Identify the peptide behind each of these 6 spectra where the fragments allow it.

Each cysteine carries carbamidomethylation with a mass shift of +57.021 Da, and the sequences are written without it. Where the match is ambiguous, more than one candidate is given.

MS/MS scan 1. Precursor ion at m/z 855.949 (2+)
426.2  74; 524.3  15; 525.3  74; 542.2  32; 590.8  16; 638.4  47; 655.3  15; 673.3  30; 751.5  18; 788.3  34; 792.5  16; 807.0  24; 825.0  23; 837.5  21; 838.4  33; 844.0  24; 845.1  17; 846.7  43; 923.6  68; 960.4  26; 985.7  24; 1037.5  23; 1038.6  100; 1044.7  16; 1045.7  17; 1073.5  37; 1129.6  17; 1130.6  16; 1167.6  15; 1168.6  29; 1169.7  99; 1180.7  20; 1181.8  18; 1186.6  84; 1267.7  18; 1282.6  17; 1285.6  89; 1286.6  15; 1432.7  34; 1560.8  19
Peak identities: {"y3": 426.2, "y4": 525.3, "y5": 638.4, "y6": 751.5, "y8": 923.6, "y9": 1038.6, "y10": 1169.7, "y11": 1282.6, "b5": 542.2, "b6": 673.3, "b7": 788.3, "b9": 960.4, "b10": 1073.5, "b11": 1186.6, "b12": 1285.6, "b13": 1432.7, "b14": 1560.8, "b5-H2O": 524.3, "b6-H2O": 655.3, "b11-H2O": 1168.6, "b12-H2O": 1267.7, "prec-H2O²⁺": 846.7, "b12 M+1": 1286.6}
Assignment: ALDELMDGDIIVFQK[Label:2H(4)]
Probability: 99%
Lower-ranked matches: none close
Chemical formula: C76H119[2H]4N17O25S
Monoisotopic mass: 1709.8848 Da
Matched intensity: 75%
Protein: Ubiquitin carboxyl-terminal hydrolase 7 (USP7, Q93009)
Stretches of unproven order: A1-E4, G8-D9

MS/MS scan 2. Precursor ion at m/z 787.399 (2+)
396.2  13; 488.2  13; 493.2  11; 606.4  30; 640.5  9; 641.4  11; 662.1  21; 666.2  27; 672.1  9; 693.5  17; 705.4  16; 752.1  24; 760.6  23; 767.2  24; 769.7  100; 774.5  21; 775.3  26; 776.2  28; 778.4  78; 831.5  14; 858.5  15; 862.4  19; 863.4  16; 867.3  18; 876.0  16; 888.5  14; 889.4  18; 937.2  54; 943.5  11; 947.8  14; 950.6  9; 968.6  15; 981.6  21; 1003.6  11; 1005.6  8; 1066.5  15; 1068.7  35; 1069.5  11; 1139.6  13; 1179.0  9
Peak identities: {"y3": 396.2, "y5": 606.4, "y6": 693.5, "y9": 981.6, "y10": 1068.7, "y11": 1139.6, "b10": 968.6, "b10-H2O": 950.6, "prec-H2O²⁺": 778.4, "y10 M+1": 1069.5}
Assignment: SFSLASSSNSPISQR[Label:13C(6)]
Probability: 99%
Lower-ranked matches: none close
Chemical formula: C59[13C]6H106N20O25
Monoisotopic mass: 1572.7839 Da
Matched intensity: 28%
Protein: Oxysterol-binding protein-related protein 11 (OSBPL11, Q9BXB4)
Stretches of unproven order: S1-L4, S7-N9, P11-I12, S13-R15

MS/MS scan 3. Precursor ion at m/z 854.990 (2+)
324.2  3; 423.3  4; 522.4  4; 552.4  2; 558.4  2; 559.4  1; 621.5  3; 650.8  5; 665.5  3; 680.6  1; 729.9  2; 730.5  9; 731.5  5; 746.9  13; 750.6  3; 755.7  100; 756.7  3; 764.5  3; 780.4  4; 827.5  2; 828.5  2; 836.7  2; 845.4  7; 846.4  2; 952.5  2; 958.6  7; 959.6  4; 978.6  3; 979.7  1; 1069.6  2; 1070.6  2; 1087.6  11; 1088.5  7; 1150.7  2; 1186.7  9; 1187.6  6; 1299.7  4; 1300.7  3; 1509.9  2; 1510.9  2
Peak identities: {"y9": 958.6, "y13²⁺": 650.8, "b8": 750.6, "y8-H2O": 827.5, "y8-NH3": 828.5, "y9 M+1": 959.6}
Assignment: GVHNASLALSASIGRVR picked at isotope +1
Probability: 25%
Lower-ranked matches: HSALPSGSLQFR[Label:13C(6)]ALSK[Label:2H(4)] 10%

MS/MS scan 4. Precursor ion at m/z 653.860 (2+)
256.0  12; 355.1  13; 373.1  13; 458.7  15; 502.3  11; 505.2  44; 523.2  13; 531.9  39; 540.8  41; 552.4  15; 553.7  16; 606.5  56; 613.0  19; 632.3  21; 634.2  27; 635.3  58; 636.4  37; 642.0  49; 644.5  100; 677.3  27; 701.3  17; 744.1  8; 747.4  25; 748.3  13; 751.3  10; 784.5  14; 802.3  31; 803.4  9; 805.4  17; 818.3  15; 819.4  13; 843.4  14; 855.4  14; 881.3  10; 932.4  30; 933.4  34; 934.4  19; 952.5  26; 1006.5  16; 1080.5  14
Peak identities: {"y4": 505.2, "y6": 677.3, "y7": 805.4, "y8": 952.5, "y9": 1080.5, "y9²⁺": 540.8, "b3": 355.1, "b4": 502.3, "b6": 701.3, "b7": 802.3, "y9-H2O²⁺": 531.9, "b7-H2O": 784.5, "prec-H2O²⁺": 644.5, "b7 M+1": 803.4}
Assignment: IIQFQATPCPK[Label:2H(4)]
Probability: 99%
Lower-ranked matches: none close
Chemical formula: C59H91[2H]4N15O16S
Monoisotopic mass: 1305.7053 Da
Matched intensity: 41%
Protein: Recombining binding protein suppressor of hairless (RBPJ, Q06330)
Stretches of unproven order: P8-K11

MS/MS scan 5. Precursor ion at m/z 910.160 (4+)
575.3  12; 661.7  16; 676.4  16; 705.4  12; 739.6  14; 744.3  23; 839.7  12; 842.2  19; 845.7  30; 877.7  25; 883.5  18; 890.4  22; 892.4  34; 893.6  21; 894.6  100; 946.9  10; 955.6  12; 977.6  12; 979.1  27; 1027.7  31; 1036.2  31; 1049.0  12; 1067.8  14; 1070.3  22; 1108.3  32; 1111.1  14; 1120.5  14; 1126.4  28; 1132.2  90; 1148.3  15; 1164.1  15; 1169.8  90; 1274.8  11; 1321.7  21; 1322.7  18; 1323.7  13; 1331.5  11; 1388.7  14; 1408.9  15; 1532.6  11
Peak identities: {"y5": 575.3, "y6": 676.4, "y8": 977.6, "y12": 1321.7, "y12²⁺": 661.7, "y13": 1408.9, "y15²⁺": 842.2, "y28³⁺": 1070.3, "b13²⁺": 739.6, "b15²⁺": 877.7, "b19³⁺": 744.3, "b24²⁺": 1331.5, "b25²⁺": 1388.7, "b27²⁺": 1532.6, "b28³⁺": 1067.8, "y16-H2O²⁺": 890.4}
Assignment: K[Label:2H(4)]IALESEGR[Label:13C(6)]PEEQM[Oxidation]ESDNCSGGDDDWTHLSSK[Label:2H(4)]
Probability: 90%
Lower-ranked matches: none close
Chemical formula: C140[13C]6H219[2H]8N43O61S2
Monoisotopic mass: 3636.6127 Da
Matched intensity: 28%
Protein: Sequestosome-1 (SQSTM1, Q13501)
Stretches of unproven order: K1-L4, E5-Q13, M14-E15, S16-D17, N18-C19, G21-D24, L29-K32

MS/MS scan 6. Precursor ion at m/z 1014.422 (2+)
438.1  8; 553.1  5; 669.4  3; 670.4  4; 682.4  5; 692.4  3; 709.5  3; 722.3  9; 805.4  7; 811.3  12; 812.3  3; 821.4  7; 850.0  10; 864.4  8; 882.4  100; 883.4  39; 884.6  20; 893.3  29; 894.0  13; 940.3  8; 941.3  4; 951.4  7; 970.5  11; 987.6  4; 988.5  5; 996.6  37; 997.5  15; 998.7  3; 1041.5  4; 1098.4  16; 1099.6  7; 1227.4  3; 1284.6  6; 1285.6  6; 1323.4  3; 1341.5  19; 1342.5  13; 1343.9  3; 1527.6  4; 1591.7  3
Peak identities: {"y4": 438.1, "y5": 553.1, "y6": 682.4, "y7": 811.3, "y8": 940.3, "y9": 1041.5, "y10": 1098.4, "y11": 1227.4, "y12": 1284.6, "y13": 1341.5, "y15": 1527.6, "y17²⁺": 821.4, "y18²⁺": 850.0, "y19²⁺": 893.3, "y13-H2O": 1323.4, "b8-H2O": 669.4, "y7 M+1": 812.3, "y8 M+1": 941.3, "y12 M+1": 1285.6, "y13 M+1": 1342.5}
Assignment: LESGGGGEGGEGTEEEDGAER[Label:13C(6)]
Probability: 99%
Lower-ranked matches: none close
Chemical formula: C71[13C]6H120N24O40
Monoisotopic mass: 2026.8295 Da
Matched intensity: 36%
Protein: Protein arginine N-methyltransferase 6 (PRMT6, Q96LA8)
Stretches of unproven order: L1-E2, G7-E8, G18-R21

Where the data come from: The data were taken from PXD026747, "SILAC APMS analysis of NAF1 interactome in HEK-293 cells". The sample was obtained from Homo sapiens. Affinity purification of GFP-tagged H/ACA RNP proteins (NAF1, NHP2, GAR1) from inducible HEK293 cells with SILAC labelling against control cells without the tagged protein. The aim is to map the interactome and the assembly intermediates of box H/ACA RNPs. The proteins underwent trypsin digestion. Data were collected on LTQ Orbitrap Elite. Fragment tolerance: 0.5 m/z.